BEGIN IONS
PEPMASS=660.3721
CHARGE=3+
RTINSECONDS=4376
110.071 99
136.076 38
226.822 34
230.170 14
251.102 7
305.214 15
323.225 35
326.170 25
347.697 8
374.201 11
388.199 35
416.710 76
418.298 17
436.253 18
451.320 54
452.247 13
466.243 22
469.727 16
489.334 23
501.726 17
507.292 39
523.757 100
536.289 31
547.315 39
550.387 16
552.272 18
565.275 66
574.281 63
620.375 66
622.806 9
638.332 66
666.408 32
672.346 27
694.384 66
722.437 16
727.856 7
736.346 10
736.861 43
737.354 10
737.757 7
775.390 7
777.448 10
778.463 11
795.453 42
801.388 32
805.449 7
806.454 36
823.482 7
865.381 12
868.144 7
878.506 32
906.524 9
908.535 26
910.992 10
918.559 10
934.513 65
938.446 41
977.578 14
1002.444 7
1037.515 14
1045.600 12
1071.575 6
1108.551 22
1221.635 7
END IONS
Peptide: [+304.2071]-LAMWQHLENTK[+304.2071] - secure, 99%
Monoisotopic mass: 1978.0955 Da
Precursor mass error: -0.5 ppm
Bond coverage: 9 of 10
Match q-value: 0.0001
Peaks accounted for:
110.07	Imm-H
620.38	b3
934.51	b5
451.32	y1
795.45	y4
806.45	b4
666.41	y3
536.29	b6²⁺
908.54	y5
489.33	b2
418.30	b1
305.21	tag ion
1045.60	y6
778.46	a4
777.45	y4-H2O
906.52	a5
1071.58	b6

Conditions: Proteins were subjected to digestion with trypsin. The spectra were recorded on Orbitrap Fusion Lumos.